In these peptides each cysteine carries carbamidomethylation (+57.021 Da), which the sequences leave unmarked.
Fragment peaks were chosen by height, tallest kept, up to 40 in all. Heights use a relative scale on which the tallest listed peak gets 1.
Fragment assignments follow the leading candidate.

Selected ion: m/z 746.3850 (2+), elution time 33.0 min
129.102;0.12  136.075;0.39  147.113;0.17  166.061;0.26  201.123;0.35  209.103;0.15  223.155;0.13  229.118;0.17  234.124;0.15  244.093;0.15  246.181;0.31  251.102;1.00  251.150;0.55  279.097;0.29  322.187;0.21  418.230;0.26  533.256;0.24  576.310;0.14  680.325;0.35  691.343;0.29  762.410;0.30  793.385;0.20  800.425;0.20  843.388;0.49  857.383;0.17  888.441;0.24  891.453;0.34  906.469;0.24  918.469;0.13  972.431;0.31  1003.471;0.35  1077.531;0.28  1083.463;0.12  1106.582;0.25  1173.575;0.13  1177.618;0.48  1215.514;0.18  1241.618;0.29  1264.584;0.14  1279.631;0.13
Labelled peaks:
857.383 y7
1241.618 y11
251.150 b2
322.187 b3
793.385 y7-CH4SO
906.469 y8-CH4SO
1106.582 y10-CH4SO
1177.618 y11-CH4SO
223.155 a2
136.075 Imm-Y
Top candidate: IHASILGLYDSM[Oxidation]R
Match probability: 0.90
PTMs: oxidation on M12; Chemical formula: C65H106N18O20S; Explained intensity: 27%; Cleavages seen: 3 of 12; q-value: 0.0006; Protein: 4Fe-4S ferredoxin, iron-sulfur binding domain protein (Fjoh_1635, A5FJF2); Residues: 136-148; Organism: Flavobacterium johnsoniae
Apparently also in the isolation window: LTTTWESVSSINR, 2+, precursor 747.38. Ions: y5 576.310, y7 762.410, y8 891.453, y9 1077.531, y11 1279.631

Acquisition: Origin (species): Flavobacterium johnsoniae UW101. Peptides were produced with trypsin as the protease. Instrument | Orbitrap Fusion Lumos.